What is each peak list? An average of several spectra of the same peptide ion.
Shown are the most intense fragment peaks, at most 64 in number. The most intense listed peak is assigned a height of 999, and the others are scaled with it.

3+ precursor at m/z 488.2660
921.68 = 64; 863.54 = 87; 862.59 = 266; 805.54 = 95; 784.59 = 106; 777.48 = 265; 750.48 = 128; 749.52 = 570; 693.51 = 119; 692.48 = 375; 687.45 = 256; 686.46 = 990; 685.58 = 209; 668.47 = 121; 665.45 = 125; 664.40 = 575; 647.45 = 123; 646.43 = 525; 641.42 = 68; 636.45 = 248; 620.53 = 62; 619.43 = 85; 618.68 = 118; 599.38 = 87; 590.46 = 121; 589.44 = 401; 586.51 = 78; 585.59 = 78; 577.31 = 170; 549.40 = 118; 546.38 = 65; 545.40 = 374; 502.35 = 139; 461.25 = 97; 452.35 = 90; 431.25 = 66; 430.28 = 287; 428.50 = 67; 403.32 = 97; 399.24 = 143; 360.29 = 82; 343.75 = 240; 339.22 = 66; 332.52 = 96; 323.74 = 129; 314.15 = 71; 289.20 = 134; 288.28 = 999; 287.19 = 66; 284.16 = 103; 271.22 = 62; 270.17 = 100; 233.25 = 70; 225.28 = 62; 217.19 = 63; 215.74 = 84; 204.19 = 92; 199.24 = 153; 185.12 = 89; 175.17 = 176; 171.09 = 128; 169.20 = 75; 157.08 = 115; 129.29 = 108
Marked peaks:
* 175.17 = y1
* 215.74 = b3^2
* 270.17 = b2 or y2-H2O
* 288.28 = y2
* 343.75 = y6^2
* 403.32 = y3
* 430.28 = b3
* 431.25 = b3 iso1
* 502.35 = y4
* 549.40 = a4
* 577.31 = b4
* 589.44 = y5
* 590.46 = y5 iso1
* 646.43 = b5-H2O
* 647.45 = b5-H2O iso1
* 664.40 = b5
* 665.45 = b5 iso1
* 668.47 = y6-H2O
* 686.46 = y6
* 687.45 = y6 iso1
* 777.48 = b6
Peptide call: RLC[Carbamidomethyl]FSLPSVDLR
Estimated confidence: near certain
Alternatives: nothing close
Mods: carbamidomethylation on C3 | Chemical formula: C64H107N19O18S | Monoisotopic mass: 1461.7762 Da | Order taken from the database: R1-C3

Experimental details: Sampled organism(s): Zea mays. Spectra were acquired by HCD fragmentation. Fragment m/z values are accurate only to about 0.5.